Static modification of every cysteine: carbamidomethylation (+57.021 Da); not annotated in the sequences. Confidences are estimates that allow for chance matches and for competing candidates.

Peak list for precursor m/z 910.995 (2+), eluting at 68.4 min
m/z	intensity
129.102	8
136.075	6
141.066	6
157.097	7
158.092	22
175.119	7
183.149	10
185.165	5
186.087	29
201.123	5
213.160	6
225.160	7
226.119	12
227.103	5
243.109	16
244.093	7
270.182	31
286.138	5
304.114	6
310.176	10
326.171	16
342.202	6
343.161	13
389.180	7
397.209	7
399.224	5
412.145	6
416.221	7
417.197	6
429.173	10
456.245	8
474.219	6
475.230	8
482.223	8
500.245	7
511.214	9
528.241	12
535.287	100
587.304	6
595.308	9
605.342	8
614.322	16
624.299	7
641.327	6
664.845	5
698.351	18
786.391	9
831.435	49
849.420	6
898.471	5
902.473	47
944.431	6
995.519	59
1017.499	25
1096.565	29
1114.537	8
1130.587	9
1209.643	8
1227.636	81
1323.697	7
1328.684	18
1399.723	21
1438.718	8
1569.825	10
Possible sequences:
* GVILN[Deamidated]NLTPSLYPQYK | probable, 95%
Modified residues: deamidation on N5
Calculated monoisotopic mass: 1819.9720 Da
Cleavages seen: 11 of 15
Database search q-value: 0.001
Source protein: Cobyrinate a,c-diamide synthase (cbiA, A0A857DJ70)
Protein positions: 150-165
Matched peaks:
310.18	y2
535.29	y4
698.35	y5
898.47	y7
995.52	y8
1096.57	y9
1209.64	y10
1323.70	y11
1438.72	y12
157.10	b2
270.18	b3
595.31	b6-NH3
129.10	a2
902.47	p-NH3^2
286.14	internal TPS
342.20	internal ILN[Deamidated]
343.16	internal LN[Deamidated]N
389.18	internal YPQ
399.22	internal LTPS
456.25	internal ILN[Deamidated]N
136.08	immonium Y

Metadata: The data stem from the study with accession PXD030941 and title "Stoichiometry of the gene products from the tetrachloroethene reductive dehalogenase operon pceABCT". The sample material stems from Dehalobacter restrictus. Proteins were cut into peptides with trypsin. Data were collected with HCD fragmentation on Orbitrap Exploris 480.